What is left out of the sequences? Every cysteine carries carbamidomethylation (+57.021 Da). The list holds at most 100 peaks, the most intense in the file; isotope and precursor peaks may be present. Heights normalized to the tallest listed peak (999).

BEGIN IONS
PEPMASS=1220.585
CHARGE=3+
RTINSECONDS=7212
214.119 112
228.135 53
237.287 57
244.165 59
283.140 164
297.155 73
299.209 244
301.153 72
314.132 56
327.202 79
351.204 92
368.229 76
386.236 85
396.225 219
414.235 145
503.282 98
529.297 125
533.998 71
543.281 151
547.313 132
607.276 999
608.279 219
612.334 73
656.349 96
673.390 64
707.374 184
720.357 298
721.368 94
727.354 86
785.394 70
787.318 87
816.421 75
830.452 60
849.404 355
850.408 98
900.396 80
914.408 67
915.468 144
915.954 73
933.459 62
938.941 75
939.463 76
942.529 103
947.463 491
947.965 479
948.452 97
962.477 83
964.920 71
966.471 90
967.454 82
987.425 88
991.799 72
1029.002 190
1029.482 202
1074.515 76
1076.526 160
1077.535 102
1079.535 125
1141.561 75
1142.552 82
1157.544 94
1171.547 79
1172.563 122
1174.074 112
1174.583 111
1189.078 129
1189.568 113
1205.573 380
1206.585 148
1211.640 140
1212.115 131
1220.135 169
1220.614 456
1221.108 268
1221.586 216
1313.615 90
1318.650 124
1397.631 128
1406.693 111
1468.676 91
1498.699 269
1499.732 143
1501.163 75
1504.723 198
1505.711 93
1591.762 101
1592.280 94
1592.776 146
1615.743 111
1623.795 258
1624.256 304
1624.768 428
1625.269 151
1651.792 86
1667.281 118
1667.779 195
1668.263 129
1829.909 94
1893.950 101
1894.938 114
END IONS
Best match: VGGLSPDTSEEQIKEYFGAFGEIENIELPM(ox)DTK
Certainty: 0.85
Close rivals: anything else (prob. 0.15)
Modified residues: oxidation on M30 | Chemical formula: C161H247N37O58S | Matched intensity: 35% | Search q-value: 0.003 | Protein's organism: Homo sapiens | Neutral mass: 3658.733 Da | Stretches of unproven order: V1-G3, P6-T8, S9-I13, K14-A19, G21-E22, P29-K33
Fragment annotation: 214.12 b(3) | 228.14 internal GGL | 299.21 a(4) | 314.13 internal PDT | 327.20 b(4) | 396.23 b(5)-H2O | 414.24 b(5) | 543.28 y(5)-CH4SO | 607.28 y(5) | 608.28 y(5) 13C | 720.36 y(6) | 727.35 b(8) | 849.40 y(7) | 850.41 y(7) 13C | 962.48 y(8) | 1076.53 y(9) | 1077.54 y(9) 13C | 1171.55 b(22) 2+ | 1174.07 y(20) 2+ | 1174.58 y(20) 2+ 13C | 1205.57 y(10) | 1206.59 y(10) 13C | 1313.62 b(13) | 1318.65 y(11) | 1504.72 y(13) | 1651.79 y(14) | 1667.28 y(29) 2+ | 1667.78 y(29) 2+ 13C

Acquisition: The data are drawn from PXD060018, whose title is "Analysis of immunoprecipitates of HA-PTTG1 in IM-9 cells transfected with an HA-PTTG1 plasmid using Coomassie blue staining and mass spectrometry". The sample comes from Homo sapiens. Peptides were produced with trypsin as the protease. Which instrument and fragmentation? LTQ Orbitrap and HCD.